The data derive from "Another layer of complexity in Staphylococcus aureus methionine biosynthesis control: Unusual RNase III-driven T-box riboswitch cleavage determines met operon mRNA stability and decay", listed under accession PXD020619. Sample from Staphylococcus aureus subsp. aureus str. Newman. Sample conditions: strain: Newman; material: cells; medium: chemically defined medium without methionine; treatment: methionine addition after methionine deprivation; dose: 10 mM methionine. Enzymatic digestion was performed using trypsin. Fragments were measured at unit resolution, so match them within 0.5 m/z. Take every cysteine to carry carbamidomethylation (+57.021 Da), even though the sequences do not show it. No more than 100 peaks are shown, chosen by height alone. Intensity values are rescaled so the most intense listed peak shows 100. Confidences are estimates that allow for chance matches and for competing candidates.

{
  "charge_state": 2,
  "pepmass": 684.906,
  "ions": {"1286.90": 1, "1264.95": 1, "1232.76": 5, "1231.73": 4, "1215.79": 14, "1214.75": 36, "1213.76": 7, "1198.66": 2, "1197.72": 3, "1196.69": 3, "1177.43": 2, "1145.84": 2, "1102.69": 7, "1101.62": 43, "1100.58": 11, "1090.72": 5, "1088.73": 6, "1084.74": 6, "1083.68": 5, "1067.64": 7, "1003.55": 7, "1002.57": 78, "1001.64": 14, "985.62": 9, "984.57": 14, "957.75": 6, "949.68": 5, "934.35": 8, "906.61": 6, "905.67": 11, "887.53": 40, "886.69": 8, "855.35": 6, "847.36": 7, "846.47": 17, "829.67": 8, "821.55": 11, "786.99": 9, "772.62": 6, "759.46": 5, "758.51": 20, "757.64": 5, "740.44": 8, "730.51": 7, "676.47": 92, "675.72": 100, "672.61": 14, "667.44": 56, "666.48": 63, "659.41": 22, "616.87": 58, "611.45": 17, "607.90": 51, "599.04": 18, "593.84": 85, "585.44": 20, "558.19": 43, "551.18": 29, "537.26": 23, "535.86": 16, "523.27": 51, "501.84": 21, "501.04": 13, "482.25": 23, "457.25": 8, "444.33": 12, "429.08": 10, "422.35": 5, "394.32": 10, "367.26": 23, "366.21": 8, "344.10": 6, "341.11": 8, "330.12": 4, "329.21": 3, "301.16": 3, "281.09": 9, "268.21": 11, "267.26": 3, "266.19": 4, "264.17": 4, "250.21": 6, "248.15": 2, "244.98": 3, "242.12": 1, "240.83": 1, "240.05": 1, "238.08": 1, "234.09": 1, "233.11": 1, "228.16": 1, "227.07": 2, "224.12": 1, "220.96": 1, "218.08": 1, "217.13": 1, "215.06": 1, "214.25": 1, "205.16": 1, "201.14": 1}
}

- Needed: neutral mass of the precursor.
  1367.797 Da. Working: subtract the proton mass 1.00728 from the m/z, then multiply by 2.

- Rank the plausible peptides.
  NR(+10)IEK(+8)VEDVLK(+8) - secure, 99%

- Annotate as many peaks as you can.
  675.72 parent-H2O++, 1002.57 b(8), 607.90 b(10)++, 523.27 b(4), 1101.62 b(9), 887.53 b(7), 1214.75 b(10), 482.25 y(4), 367.26 y(3), 659.41 b(5), 501.84 b(8)++, 758.51 b(6), 611.45 y(5), 846.47 y(7), 535.86 y(9)-H2O++, 984.57 b(8)-H2O, 1215.79 b(10) M+1, 444.33 b(7)++, 268.21 y(2), 394.32 b(3), 281.09 b(2), 985.62 b(8)-H2O M+1, 740.44 b(6)-H2O, 366.21 a(3), 1003.55 b(8) M+1, 730.51 a(6), 1102.69 b(9) M+1, 847.36 y(7) M+1, 1088.73 y(9), 250.21 y(2)-H2O, 1084.74 b(9)-NH3, 1083.68 b(9)-H2O, 759.46 b(6) M+1, 264.17 b(2)-NH3, 1196.69 b(10)-H2O

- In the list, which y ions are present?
  y2, y3, y4, y5, y7 and y9.

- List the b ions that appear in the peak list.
  b2, b3, b4, b5, b6, b7, b8, b9 and b10.

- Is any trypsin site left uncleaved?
  None present.